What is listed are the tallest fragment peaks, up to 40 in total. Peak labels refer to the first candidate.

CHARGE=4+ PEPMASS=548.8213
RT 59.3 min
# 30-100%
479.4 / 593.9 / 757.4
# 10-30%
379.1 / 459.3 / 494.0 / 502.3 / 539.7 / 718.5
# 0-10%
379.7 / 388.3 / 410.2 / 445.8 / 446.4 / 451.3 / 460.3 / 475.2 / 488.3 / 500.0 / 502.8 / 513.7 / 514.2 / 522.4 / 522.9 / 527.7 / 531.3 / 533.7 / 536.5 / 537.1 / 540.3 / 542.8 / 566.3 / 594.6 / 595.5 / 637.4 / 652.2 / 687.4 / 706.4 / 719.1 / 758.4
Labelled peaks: y7 (757.4), y7++ (379.1), y10++ +ALK(+304.21) (687.4), b4 (706.4), b5++ +L (410.2), b6++ +A (445.8), b7++ +L (502.3), b8++ +K(+304.21) (718.5), y7 13C (758.4)
Best match: (+304.21)-SAENLALK(+304.21)PVNGTNR (strong, 90%)
Mods: a TMTpro tag on the N-terminus and a TMTpro tag on K8 | Monoisotopic mass: 2191.2570 Da | Precursor mass error: -0.4 ppm | Matched intensity: 26% | Cleavages seen: 5 of 14 | Source protein: Putative secreted protein (KY5_0172, A0A291Q0G6) | Taxon: Streptomyces formicae | Neutral mass: 2191.256 Da

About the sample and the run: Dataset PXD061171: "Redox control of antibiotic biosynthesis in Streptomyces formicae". Species sampled: Streptomyces formicae. Recorded for this sample: material: whole-cell biomass; medium: SFM agar; time: 5 days growth. Digestion: trypsin. Precursors were fragmented using CID; instrument: Orbitrap Eclipse. Low-resolution MS/MS; allow 0.5 m/z on fragment masses.